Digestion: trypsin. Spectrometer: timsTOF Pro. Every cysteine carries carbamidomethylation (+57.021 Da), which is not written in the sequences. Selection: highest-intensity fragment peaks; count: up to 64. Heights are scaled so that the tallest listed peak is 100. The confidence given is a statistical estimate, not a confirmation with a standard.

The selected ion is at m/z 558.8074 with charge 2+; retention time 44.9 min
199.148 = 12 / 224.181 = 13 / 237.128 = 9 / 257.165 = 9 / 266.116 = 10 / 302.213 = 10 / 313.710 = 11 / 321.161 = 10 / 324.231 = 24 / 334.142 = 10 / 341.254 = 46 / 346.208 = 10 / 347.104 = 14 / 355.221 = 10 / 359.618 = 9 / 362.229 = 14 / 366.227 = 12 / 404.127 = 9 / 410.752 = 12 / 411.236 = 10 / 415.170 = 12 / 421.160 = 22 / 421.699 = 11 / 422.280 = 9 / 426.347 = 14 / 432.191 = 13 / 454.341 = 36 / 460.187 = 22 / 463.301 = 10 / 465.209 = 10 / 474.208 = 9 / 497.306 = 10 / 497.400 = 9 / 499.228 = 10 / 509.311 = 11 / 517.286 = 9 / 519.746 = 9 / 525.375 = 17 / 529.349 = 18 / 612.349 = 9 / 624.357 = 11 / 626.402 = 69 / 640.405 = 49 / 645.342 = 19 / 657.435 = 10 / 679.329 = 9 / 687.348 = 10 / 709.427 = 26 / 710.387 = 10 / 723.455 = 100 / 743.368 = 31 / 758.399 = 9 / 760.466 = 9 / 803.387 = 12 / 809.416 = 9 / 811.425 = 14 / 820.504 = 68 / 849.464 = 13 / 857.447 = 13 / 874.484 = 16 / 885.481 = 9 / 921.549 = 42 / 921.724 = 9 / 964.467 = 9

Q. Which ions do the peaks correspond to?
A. 640.405 -> b6, 341.254 -> b3, 454.341 -> b4, 324.231 -> b3-NH3, 460.187 -> y4-NH3, 525.375 -> b5, 857.447 -> b8

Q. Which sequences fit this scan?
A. KIVIADCGQL (95%)